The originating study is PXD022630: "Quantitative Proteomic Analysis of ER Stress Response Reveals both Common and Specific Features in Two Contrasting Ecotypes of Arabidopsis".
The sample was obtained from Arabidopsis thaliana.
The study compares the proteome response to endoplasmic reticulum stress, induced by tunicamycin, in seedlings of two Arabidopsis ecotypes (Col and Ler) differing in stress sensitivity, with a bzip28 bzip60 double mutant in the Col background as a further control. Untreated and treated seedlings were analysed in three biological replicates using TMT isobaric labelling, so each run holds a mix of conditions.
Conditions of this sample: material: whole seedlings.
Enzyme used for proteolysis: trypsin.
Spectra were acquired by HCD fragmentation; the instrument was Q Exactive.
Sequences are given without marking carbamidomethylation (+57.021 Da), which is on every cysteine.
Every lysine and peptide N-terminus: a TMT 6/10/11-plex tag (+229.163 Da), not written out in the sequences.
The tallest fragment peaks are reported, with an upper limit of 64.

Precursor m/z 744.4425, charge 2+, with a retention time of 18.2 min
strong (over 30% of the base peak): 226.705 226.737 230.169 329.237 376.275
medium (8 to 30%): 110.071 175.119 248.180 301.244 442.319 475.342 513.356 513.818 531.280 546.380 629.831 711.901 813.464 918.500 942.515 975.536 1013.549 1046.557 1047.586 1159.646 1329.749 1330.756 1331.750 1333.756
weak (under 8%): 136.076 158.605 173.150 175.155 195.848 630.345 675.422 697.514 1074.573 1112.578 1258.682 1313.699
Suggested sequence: VLAGGGEEAVK
ID confidence: very strong, 99%
Chemical formula: C60[13C]8H116N14[15N]2O20 | Calculated monoisotopic mass: 1486.8761 Da | Cleavages seen: 8 of 10 | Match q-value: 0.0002 | Measured neutral mass: 1486.870 Da | Order not fixed by the main ion series: G5-E7
Annotation:
- 376.275: y1
- 475.342: y2
- 546.380: y3
- 675.422: y4
- 918.500: y7
- 975.536: y8
- 1046.557: y9
- 1159.646: y10
- 329.237: b1
- 442.319: b2
- 513.356: b3
- 813.464: b7
- 942.515: b8
- 1013.549: b9
- 301.244: a1
- 230.169: whole tag